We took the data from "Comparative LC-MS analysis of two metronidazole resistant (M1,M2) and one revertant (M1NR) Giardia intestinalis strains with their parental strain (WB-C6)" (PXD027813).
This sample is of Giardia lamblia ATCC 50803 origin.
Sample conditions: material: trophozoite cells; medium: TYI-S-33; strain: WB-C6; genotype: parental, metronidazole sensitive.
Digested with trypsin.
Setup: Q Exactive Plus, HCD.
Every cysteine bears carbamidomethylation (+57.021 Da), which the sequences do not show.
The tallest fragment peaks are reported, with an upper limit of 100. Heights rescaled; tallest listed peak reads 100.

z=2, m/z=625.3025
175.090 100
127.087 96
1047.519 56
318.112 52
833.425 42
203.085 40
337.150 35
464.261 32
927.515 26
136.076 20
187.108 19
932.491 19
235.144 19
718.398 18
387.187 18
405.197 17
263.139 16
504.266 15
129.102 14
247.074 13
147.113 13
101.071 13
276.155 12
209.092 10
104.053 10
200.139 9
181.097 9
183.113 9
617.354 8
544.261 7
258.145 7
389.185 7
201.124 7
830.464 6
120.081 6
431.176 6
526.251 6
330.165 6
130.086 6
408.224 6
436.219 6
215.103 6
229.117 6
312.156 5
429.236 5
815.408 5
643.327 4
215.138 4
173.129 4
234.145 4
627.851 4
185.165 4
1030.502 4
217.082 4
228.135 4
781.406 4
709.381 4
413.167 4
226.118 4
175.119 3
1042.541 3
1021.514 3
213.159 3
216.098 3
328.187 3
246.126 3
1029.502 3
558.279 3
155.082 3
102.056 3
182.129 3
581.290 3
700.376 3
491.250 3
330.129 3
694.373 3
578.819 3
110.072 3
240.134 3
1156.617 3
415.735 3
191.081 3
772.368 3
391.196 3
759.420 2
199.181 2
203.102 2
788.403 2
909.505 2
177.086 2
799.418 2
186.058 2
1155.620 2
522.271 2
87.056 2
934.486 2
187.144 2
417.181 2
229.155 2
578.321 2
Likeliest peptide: AMDVDTLVEEK 99%
Modified residues: none | Formula: C52H88N12O21S | Intensity explained: 55% | Bond coverage: 9 of 10 | Organism: Giardia intestinalis
Identified fragments:
mz,ion
175.09,a_2
1047.52,y_9
318.11,b_3
833.43,y_7
203.09,b_2
187.11,internal DV-28
932.49,y_8
718.40,y_6
387.19,y_3-18
405.20,y_3
504.27,y_4
129.10,y_1-18
247.07,internal MD
147.11,y_1
276.16,y_2
104.05,Imm-M
617.35,y_5
258.15,y_2-18
389.19,a_4
201.12,internal VE-28
431.18,internal DVDT
330.17,internal DTL
130.09,y_1-17
215.10,internal DV
229.12,internal VE
312.16,internal DTL-18
429.24,internal VDTL
815.41,y_7-18
215.14,internal TL
185.17,internal LV-28
1030.50,y_9-17
217.08,internal DT
213.16,internal LV
1029.50,y_9-18
102.06,Imm-E
330.13,internal DVD
187.14,internal TL-28
417.18,b_4